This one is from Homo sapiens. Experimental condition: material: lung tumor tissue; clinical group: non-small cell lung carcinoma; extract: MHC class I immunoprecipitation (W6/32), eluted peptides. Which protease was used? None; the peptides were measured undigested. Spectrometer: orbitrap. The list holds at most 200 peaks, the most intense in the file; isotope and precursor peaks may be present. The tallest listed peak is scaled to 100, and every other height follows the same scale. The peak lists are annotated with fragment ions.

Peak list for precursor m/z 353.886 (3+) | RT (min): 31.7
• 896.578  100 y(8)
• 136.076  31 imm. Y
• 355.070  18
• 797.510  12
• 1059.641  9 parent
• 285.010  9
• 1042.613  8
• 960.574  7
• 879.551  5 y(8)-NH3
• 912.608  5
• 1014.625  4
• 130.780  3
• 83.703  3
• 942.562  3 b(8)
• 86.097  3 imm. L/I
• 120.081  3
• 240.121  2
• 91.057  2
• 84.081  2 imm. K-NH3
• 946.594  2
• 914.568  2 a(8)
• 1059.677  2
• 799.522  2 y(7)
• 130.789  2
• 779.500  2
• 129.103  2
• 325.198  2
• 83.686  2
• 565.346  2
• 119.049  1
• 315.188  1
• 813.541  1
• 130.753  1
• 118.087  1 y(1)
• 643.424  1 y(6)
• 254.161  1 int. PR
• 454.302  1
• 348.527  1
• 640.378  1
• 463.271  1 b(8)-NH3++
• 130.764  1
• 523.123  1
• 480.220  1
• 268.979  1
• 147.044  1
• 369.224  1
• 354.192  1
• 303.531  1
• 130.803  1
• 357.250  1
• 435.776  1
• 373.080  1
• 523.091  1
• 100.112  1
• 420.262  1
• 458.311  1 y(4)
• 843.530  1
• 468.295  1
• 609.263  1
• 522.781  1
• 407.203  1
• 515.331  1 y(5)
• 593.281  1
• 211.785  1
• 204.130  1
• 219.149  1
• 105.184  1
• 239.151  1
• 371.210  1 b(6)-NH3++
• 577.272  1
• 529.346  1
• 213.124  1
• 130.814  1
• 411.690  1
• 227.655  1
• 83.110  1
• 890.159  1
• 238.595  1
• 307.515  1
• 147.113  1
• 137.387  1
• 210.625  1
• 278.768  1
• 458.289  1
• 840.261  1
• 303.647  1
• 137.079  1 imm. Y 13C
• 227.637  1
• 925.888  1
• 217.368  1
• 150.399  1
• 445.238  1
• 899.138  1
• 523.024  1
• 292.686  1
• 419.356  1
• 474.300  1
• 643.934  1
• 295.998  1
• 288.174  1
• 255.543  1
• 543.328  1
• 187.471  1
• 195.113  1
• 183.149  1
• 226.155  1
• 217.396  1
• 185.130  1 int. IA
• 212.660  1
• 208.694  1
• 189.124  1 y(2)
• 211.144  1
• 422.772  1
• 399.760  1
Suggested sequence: YPRKGRIAV, near certain, 99%
Modified residues: none | Calculated mass: 1058.6349 Da | Explained intensity: 58% | Bond coverage: 7 of 8 | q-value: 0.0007 | Observed mass: 1058.636 Da